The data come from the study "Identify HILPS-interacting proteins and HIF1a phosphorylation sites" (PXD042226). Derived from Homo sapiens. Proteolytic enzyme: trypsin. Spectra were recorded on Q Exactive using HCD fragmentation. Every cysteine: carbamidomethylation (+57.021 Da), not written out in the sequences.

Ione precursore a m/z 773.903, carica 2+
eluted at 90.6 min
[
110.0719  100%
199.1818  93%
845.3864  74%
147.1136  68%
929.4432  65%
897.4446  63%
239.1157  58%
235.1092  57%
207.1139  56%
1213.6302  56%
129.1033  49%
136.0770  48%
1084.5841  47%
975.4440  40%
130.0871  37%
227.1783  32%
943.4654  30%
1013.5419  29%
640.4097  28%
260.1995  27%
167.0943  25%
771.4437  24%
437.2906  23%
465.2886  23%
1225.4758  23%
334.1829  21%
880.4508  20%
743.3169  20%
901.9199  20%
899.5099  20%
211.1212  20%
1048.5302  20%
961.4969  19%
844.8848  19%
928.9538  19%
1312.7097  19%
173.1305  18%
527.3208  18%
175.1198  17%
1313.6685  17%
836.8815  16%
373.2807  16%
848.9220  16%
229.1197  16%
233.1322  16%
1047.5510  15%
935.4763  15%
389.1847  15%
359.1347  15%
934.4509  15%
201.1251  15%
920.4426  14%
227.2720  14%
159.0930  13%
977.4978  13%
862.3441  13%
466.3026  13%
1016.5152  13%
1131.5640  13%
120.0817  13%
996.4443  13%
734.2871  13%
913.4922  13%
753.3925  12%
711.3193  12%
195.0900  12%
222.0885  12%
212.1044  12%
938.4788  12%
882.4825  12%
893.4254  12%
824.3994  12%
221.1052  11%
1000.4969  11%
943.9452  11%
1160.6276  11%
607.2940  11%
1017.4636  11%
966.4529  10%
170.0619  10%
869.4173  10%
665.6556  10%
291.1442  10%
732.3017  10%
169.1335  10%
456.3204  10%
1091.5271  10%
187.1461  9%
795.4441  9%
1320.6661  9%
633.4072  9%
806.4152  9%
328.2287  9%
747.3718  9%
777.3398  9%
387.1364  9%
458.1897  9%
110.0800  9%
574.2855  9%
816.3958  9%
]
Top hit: AYVEANQMLGD[Dehydrated]LIK (confidence 0.85)
Calculated monoisotopic mass: 1545.7861 Da
Explained intensity: 29%
Protein: Pyruvate carboxylase, mitochondrial (PC, P11498)
Protein positions: 893-906
Protein's organism: Homo sapiens
Precursor neutral mass: 1545.791 Da
Stretches of unproven order: A1-Y2, G10-D11
Ion assignments: 147.11 -> y1+, 235.11 -> b2+, 207.11 -> a2+, 1213.63 -> y11+, 129.10 -> y1-H2O+, 136.08 -> Imm-Y, 1084.58 -> y10+, 130.09 -> y1-NH3+, 1013.54 -> y9+, 640.41 -> y6+, 260.20 -> y2+, 771.44 -> y7+, 334.18 -> b3+, 899.51 -> y8+, 1312.71 -> y12+, 527.32 -> y5+, 373.28 -> y3+, 882.48 -> y8-NH3+